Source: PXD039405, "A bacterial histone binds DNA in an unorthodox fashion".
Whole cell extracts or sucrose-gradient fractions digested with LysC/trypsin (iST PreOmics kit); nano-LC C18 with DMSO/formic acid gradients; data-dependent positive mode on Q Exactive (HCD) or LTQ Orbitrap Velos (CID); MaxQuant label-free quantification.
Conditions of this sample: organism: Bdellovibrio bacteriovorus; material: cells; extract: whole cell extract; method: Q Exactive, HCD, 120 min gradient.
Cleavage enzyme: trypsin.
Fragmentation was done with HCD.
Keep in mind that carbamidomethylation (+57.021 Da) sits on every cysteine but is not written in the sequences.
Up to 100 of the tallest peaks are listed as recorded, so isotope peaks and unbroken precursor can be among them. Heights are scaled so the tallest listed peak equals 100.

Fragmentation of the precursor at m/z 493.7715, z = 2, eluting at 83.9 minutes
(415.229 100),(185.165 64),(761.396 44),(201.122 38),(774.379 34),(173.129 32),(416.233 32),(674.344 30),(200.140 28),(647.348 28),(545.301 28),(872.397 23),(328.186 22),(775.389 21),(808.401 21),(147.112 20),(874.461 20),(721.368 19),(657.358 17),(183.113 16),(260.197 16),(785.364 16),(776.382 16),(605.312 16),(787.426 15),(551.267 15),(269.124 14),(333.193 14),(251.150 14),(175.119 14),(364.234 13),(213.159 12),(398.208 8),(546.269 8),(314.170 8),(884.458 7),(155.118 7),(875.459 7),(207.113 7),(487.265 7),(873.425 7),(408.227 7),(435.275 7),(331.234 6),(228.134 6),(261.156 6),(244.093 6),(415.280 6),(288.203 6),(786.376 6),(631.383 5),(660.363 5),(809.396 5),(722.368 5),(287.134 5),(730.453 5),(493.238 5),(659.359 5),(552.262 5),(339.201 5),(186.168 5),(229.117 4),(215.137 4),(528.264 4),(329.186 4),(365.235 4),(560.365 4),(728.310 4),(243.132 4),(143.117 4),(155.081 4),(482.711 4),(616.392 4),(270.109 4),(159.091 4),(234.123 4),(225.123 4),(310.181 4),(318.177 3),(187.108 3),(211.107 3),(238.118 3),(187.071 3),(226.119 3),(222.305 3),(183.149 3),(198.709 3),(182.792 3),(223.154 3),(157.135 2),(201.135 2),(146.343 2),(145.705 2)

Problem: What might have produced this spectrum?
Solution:
- LVDLMPGNK | 0.99

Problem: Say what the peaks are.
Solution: 147.11 y(1), 261.16 y(2), 318.18 y(3), 415.23 y(4), 546.27 y(5), 659.36 y(6), 774.38 y(7), 213.16 b(2), 328.19 b(3), 185.17 a(2), 269.12 int(PGN), 186.17 a(2) isotope, 329.19 b(3) isotope, 416.23 y(4) isotope, 775.39 y(7) isotope

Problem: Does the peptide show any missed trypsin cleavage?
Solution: None present.

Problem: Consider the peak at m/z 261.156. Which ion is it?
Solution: You are looking at y(2) at m/z 261.156, which corresponds to the last 2 residues (NK), charge 1+.

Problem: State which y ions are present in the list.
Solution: y1, y2, y3, y4, y5, y6 and y7.